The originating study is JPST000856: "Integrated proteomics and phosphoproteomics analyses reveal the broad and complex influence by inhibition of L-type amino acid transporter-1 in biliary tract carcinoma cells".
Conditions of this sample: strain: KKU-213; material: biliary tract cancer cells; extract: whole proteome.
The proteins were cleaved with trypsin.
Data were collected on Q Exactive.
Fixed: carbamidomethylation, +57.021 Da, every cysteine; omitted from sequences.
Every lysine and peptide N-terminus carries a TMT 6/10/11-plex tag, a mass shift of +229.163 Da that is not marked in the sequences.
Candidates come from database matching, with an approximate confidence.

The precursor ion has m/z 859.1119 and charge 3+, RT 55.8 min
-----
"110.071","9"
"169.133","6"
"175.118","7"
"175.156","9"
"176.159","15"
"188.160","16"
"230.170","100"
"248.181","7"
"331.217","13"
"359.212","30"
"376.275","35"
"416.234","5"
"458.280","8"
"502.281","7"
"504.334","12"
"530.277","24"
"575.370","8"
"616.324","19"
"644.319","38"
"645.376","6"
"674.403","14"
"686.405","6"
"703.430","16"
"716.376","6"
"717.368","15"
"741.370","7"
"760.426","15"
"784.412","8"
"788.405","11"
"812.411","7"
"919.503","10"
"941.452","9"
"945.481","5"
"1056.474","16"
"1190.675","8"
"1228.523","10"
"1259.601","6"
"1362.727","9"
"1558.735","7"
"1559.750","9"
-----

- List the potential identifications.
  - EGNNPAEN(+0.98)GDAKTDQAQK (prob. 99%)

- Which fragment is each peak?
  230.17: intact tag, 331.22: a1, 359.21: b1, 376.28: y1, 416.23: b2, 502.28: a3, 504.33: y2, 530.28: b3, 575.37: y3, 616.32: a4, 644.32: b4, 645.38: internal DAKT, 674.40: y8^2, 686.41: y4-17, 703.43: y4, 741.37: b5, 760.43: y10^2, 784.41: a6, 812.41: b6, 919.50: y6, 941.45: b7, 1056.47: b8, 1228.52: b10